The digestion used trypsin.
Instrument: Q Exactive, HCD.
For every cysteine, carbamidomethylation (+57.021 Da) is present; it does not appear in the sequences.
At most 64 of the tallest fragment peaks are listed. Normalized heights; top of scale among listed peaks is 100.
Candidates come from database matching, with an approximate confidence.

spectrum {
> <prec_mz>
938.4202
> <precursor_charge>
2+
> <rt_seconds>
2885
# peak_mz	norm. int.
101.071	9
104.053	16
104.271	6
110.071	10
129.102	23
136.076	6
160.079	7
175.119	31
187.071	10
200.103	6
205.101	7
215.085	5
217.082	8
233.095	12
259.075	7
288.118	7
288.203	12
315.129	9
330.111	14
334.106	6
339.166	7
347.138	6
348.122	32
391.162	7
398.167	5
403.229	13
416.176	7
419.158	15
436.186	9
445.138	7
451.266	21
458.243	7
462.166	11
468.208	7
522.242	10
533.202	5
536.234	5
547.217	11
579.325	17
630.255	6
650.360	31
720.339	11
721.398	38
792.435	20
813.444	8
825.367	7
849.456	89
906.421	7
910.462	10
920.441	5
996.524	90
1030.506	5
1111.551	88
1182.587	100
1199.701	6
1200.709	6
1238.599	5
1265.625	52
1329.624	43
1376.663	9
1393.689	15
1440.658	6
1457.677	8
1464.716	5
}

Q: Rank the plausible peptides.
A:
  MTDAQM[Oxidation]ADFGAAAQYLR	99%

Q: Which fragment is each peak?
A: 101.071 [Imm-Q] | 104.053 [Imm-M] | 136.076 [Imm-Y] | 175.119 [y1+] | 187.071 [int(DA)] | 200.103 [int(AQ)] | 205.101 [a2+] | 215.085 [b2-H2O+] | 217.082 [int(TD)] | 233.095 [b2+] | 288.118 [int(TDA)] | 288.203 [y2+] | 315.129 [int(DAQ)] | 330.111 [b3-H2O+] | 334.106 [int(M[Oxidation]AD)] | 347.138 [int(AQM[Oxidation])] | 348.122 [b3+] | 391.162 [a4+] | 416.176 [int(TDAQ)] | 419.158 [b4+] | 451.266 [y3+] | 462.166 [int(DAQM[Oxidation])] | 547.217 [b5+] | 579.325 [y4+] | 630.255 [b6-CH4SO+] | 650.360 [y5+] | 720.339 [y13-H2O++] | 721.398 [y6+] | 792.435 [y7+] | 849.456 [y8+] | 906.421 [parent-CH4SO++] | 996.524 [y9+] | 1111.551 [y10+] | 1182.587 [y11+] | 1265.625 [y12-CH4SO+] | 1329.624 [y12+] | 1393.689 [y13-CH4SO+] | 1440.658 [y13-NH3+] | 1457.677 [y13+] | 1464.716 [y14-CH4SO+]